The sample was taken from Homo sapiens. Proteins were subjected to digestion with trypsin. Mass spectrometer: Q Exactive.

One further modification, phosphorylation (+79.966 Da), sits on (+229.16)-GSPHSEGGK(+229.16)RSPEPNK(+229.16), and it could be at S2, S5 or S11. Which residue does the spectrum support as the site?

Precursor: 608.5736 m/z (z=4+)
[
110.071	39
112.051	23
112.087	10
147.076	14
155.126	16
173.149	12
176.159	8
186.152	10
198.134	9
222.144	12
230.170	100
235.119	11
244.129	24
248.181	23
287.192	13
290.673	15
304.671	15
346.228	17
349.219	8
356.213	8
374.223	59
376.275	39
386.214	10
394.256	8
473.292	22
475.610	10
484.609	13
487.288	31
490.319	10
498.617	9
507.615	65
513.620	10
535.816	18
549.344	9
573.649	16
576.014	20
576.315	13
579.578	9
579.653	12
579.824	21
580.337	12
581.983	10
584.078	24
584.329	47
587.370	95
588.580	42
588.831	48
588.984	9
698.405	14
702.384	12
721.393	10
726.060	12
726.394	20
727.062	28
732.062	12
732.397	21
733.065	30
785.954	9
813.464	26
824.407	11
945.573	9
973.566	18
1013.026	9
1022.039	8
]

Modified at S11: (+229.16)-GSPHSEGGK(+229.16)RS(+79.97)PEPNK(+229.16). Take b10+++ at 484.609, y8+++ at 498.617 and b6+ at 824.407: this evidence fits S11 and not S5. The modification must be on S11, not on S2, to fit b4++ at 304.671, b2+ at 374.223 and b10+++ at 484.609.

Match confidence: 0.95
Fragment matches: 230.170 = intact tag, 587.370 = y3+, 374.223 = b2+, 584.329 = precursor-H3PO4++++ 13C, 110.071 = H immonium, 376.275 = y1+, 813.464 = y5+, 584.078 = precursor-H3PO4++++, 473.292 = y2-NH3+, 346.228 = a2+, 304.671 = b4++, 698.405 = y4-H2O+, 484.609 = b10+++, 287.192 = b1+, 824.407 = b6+, 490.319 = y2+, 112.087 = R-NH3 immonium, 498.617 = y8+++, 356.213 = b2-H2O+